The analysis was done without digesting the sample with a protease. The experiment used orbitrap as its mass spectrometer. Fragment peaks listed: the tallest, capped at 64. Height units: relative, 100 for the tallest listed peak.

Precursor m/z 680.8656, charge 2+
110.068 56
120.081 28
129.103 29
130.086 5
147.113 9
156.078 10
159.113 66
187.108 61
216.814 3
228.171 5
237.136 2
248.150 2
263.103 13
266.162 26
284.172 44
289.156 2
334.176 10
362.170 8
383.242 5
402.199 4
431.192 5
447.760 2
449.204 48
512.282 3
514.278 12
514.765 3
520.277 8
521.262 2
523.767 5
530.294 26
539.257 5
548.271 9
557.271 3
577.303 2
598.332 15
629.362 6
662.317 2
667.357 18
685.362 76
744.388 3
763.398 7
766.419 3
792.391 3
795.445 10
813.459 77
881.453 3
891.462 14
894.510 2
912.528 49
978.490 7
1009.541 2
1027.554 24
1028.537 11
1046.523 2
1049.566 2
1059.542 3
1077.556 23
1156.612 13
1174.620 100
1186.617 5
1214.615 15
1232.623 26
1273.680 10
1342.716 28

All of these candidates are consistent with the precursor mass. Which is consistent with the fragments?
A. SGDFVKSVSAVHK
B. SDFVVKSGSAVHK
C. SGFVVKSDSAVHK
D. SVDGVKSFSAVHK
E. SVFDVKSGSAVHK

SVFDVKSGSAVHK (E). Series b and y, matched ions: 7 for A, 14 for B, 7 for C, 10 for D and 19 for E.

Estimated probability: 0.99
Interpreted peaks:
| m/z | ion |
|---|---|
| 1174.620 | y11 |
| 813.459 | y8 |
| 685.362 | y7 |
| 159.113 | a2 |
| 187.108 | b2 |
| 912.528 | y9 |
| 449.204 | b4 |
| 284.172 | y2 |
| 129.103 | y1-H2O |
| 120.081 | immonium F |
| 266.162 | y2-H2O |
| 1027.554 | y10 |
| 1077.556 | b11 |
| 667.357 | y7-H2O |
| 598.332 | y6 |
| 1214.615 | b12 |
| 263.103 | int. FD |
| 1156.612 | y11-H2O |
| 514.278 | y10(2+) |
| 334.176 | b3 |
| 1273.680 | y12 |
| 795.445 | y8-H2O |
| 147.113 | y1 |
| 548.271 | b5 |
| 520.277 | a5 |
| 362.170 | int. VFD |
| 978.490 | b10 |
| 763.398 | b7 |
| 130.086 | y1-NH3 |
| 431.192 | b4-H2O |
| 228.171 | int. VK |
| 1186.617 | a12 |
| 383.242 | y3 |
| 402.199 | b8-NH3(2+) |
| 1059.542 | b11-H2O |
| 1009.541 | y10-H2O |
| 1049.566 | a11 |
| 447.760 | y9-H2O(2+) |
| 894.510 | y9-H2O |
| 237.136 | int. VH |